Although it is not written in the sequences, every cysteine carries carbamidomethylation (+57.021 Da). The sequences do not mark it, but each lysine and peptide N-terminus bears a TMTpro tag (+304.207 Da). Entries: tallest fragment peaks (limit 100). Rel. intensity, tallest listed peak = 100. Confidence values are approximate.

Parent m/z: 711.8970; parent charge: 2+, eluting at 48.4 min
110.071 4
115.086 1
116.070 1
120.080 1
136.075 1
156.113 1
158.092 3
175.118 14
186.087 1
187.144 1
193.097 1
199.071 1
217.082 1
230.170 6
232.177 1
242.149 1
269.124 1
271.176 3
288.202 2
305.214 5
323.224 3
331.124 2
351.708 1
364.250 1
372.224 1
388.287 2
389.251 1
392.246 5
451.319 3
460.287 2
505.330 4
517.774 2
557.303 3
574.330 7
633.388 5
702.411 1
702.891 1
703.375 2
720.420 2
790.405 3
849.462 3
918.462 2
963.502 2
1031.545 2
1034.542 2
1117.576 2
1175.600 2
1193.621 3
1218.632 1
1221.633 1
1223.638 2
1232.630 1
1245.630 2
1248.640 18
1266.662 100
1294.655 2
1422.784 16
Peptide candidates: {"SLQSENATLR": 0.99}
Error: -0.3 ppm; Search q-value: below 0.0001; Protein match: Homeobox protein cut-like 1 (Cux1, P53564); Location: 389-398; Species: Mus musculus; Stretches of unproven order: none
Ions assigned: y1 (175.118), y2 (288.202), y3 (389.251), y4 (460.287), y5 (574.330), y6 (703.375), y7 (790.405), y8 (918.462), y9 (1031.545), b1 (392.246), b2 (505.330), b3 (633.388), b4 (720.420), b5 (849.462), b6 (963.502), b7 (1034.542), y1-NH3 (158.092), y2-NH3 (271.176), y3-NH3 (372.224), y5-NH3 (557.303), b4-H2O (702.411), b8-H2O (1117.576), a1 (364.250), p-H2O^2 (702.891), p (1422.784), int. SEN (331.124), tag ion (305.214)

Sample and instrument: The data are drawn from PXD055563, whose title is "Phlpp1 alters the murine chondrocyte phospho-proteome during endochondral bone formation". Sample from Mus musculus. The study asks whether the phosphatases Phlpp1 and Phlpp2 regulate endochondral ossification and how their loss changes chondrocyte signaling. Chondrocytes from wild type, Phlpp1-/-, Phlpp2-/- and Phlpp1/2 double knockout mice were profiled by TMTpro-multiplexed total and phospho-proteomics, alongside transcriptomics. Recorded for this sample: material: chondrocytes; extract: total protein (unenriched); fraction: 09. Protease used: trypsin. Instrument of acquisition: Orbitrap Fusion Lumos.